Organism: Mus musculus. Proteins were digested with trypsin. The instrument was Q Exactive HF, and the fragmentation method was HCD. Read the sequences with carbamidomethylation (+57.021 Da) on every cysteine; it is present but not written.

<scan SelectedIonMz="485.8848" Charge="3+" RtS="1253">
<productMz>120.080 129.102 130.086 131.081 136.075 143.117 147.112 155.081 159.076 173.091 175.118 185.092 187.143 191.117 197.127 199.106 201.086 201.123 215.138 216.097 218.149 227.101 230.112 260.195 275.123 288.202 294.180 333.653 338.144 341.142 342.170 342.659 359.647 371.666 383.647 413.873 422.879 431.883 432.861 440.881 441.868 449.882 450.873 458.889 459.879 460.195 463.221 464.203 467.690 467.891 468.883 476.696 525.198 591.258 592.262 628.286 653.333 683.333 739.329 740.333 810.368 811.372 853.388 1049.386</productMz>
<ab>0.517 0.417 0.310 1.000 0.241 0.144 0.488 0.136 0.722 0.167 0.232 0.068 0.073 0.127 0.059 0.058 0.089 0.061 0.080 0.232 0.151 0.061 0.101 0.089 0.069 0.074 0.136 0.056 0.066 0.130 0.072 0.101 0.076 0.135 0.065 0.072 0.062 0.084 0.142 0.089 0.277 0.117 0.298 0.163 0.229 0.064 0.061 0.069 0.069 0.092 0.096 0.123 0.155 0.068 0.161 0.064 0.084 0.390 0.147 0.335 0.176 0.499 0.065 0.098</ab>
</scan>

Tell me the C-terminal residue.
Lysine (K)

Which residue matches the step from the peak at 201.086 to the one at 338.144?
With a residue mass of 137.059, histidine (H) matches the gap of 137.058.

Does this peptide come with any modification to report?
Modifications to report: none.

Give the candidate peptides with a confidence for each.
1. AEHHQDSEDLFK [almost certain, 99%]

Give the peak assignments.
ion	m/z
F immonium	120.080
y_1+	147.112
y_1-H2O+	129.102
y_1-NH3+	130.086
a_2+	173.091
b_9++	525.198
y_2+	294.180
b_9+	1049.386
b_2+	201.086
b_6++	359.647
b_3+	338.144
y_7+	853.388
y_10++	628.286

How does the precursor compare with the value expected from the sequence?
Error -6.9 ppm vs. calculated m/z 485.8882.